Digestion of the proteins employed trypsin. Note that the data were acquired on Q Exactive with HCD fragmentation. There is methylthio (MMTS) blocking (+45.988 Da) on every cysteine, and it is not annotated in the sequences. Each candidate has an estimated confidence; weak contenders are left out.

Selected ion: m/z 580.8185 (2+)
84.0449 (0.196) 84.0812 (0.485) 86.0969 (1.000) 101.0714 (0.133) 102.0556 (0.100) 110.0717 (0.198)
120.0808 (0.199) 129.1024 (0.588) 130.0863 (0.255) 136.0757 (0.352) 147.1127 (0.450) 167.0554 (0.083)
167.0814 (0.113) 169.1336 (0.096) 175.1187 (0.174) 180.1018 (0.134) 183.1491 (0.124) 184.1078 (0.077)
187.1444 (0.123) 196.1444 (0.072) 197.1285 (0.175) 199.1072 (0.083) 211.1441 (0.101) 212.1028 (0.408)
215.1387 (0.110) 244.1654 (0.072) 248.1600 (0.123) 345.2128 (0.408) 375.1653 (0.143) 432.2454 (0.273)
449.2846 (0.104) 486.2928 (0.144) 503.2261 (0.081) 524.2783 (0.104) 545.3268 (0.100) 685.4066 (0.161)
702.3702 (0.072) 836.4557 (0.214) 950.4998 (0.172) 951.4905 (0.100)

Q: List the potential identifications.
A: IPNYQLSPTK
Estimated probability: 0.99

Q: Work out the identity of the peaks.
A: 147.1127 is y(1); 248.1600 is y(2); 345.2128 is y(3); 432.2454 is y(4); 545.3268 is y(5); 836.4557 is y(7); 950.4998 is y(8); 524.2783 is y(9)++; 211.1441 is b(2); 129.1024 is y(1)-H2O; 130.0863 is y(1)-NH3; 183.1491 is a(2); 184.1078 is int. PN-CO; 199.1072 is int. PT; 212.1028 is int. PN; 375.1653 is int. PNY; 503.2261 is int. PNYQ; 84.0449 is immonium Q-NH3; 84.0812 is immonium K-NH3; 86.0969 is immonium L/I; 101.0714 is immonium Q; 136.0757 is immonium Y

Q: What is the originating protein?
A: Nibrin (NBN, O60934), residues 426 to 435.

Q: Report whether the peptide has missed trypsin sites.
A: The peptide contains none.

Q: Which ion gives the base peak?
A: You are looking at immonium L/I at m/z 86.0969, which corresponds to the immonium ion of leucine or isoleucine.